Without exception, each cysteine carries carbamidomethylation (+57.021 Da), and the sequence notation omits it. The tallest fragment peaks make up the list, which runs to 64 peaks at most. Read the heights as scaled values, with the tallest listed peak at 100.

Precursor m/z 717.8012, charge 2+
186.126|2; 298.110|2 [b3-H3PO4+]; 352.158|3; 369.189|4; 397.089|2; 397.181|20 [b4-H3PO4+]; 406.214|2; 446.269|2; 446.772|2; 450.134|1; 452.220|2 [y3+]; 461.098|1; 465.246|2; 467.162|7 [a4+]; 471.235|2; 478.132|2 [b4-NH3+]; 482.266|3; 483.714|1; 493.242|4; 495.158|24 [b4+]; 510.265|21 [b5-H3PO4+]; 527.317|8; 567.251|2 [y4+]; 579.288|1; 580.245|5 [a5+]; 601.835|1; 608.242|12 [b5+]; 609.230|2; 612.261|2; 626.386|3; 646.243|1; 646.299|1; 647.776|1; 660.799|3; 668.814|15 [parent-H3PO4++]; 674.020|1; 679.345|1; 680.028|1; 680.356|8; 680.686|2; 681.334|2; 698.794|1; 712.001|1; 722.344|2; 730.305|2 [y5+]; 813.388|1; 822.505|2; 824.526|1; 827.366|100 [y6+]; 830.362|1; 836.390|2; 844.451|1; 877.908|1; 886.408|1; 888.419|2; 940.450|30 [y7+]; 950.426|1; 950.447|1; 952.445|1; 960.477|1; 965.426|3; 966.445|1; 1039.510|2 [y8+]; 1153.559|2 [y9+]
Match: NS[Phospho]NVIPYDYNR
Confidence: 0.99
PTMs: phosphorylation on S2
Formula: C59H88N17O23P
Precursor mass error: -6.8 ppm
Bond coverage: 7 of 10
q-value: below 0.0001
Protein match: Receptor-type tyrosine-protein phosphatase C (PTPRC, P08575)
Protein's organism: Homo sapiens
Order not fixed by the main ion series: N1-S2, Y9-R11

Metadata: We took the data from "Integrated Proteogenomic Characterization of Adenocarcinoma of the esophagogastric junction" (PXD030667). Material from Homo sapiens was analysed. Proteins were proteolysed with trypsin. The instrument in this experiment was autoflex.